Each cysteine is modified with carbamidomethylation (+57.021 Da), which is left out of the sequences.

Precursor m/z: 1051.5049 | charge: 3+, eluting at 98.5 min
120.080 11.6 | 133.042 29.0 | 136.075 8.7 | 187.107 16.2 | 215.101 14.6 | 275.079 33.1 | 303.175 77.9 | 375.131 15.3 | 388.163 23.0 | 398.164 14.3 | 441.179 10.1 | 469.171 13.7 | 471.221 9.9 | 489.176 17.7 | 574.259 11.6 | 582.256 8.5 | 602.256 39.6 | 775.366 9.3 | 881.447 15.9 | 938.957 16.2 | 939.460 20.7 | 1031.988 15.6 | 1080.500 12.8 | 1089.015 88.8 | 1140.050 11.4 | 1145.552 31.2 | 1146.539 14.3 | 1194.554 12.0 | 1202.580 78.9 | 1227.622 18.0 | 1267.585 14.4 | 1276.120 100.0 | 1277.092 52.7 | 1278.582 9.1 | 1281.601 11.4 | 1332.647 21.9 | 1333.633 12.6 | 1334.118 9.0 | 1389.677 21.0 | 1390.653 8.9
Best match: DVCNLFNINADDVIQFVENRPFNDQR
How sure: fairly confident
Modified residues: only the fixed ones
Precursor error: +4.7 ppm
Explained intensity: 77%
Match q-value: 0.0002
Organism: Marchantia polymorpha
Observed mass: 3151.493 Da
Order not shown by the fragments: D1-V2, A10-D11, V13-I14, Q15-D24, Q25-R26
Matched peaks:
imm. F	120.080
imm. C(cam)	133.042
a2	187.107
b2	215.101
CN internal	275.079
y2	303.175
b3	375.131
CNL internal	388.163
b4	489.176
a5	574.259
b5	602.256
y12++	775.366
y14++	881.447
y15++	938.957
y15++ 13C	939.460
y17++	1031.988
y18-NH3++	1080.500
y18++	1089.015
y19++	1145.552
y20++	1202.580
y21-NH3++	1267.585
y21++	1276.120
y22++	1332.647
y23++	1389.677

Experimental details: Sampled organism(s): Marchantia polymorpha. Conditions of this sample: run type: fraction series; material: thallus with rhizoids; pooled conditions: Tak-1, Tak-2, Mpfer-1, Mpmri-1; extract: strong cation exchange fractionation; fraction: SCX fraction 8. Enzyme used for proteolysis: trypsin. How were the spectra acquired? On Q Exactive Plus, using HCD.